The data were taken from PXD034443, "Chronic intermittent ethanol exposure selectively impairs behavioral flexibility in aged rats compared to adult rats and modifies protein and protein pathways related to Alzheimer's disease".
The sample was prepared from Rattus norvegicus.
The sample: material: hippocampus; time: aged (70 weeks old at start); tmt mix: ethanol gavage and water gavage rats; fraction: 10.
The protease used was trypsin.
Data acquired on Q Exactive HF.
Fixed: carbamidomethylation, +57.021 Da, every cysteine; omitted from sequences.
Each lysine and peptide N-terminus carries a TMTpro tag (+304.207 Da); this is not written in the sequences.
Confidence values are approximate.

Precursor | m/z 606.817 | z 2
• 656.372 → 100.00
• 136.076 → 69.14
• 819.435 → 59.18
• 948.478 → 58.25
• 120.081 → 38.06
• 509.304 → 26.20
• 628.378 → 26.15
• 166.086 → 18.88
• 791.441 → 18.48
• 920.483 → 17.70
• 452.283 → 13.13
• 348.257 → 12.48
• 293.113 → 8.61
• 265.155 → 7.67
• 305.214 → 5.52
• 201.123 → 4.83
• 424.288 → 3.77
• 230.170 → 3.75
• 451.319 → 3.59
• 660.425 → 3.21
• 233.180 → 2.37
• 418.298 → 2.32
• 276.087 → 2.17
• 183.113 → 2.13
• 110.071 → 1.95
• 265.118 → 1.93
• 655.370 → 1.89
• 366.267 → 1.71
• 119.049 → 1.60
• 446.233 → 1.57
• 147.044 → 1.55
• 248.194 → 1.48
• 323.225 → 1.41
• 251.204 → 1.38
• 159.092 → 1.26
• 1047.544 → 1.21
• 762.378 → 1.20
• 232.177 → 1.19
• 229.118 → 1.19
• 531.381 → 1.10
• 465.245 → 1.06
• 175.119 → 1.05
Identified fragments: 166.086 y1 +F; 265.155 y2 +V; 452.283 b1 +F; 509.304 b2 +G; 656.372 b3 +F; 819.435 b4 +Y; 948.478 b5 +E; 1047.544 b6 +V; 424.288 a1; 628.378 a3; 791.441 a4; 920.483 a5; 201.123 internal-EV-CO; 229.118 internal-EV; 265.118 internal-YE-CO; 293.113 internal-YE; 120.081 Imm-F; 136.076 Imm-Y; 305.214 intact tag
Top candidate: FGFYEVF - 0.98
Monoisotopic mass: 1211.6188 Da
Share of listed intensity explained: 90%
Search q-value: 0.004
Source protein: Solute carrier family 25 member 3 (Slc25a3, P16036)
Species: Rattus norvegicus
Peptide ends: one end was not made by the enzyme
Residues whose order the peaks leave open: none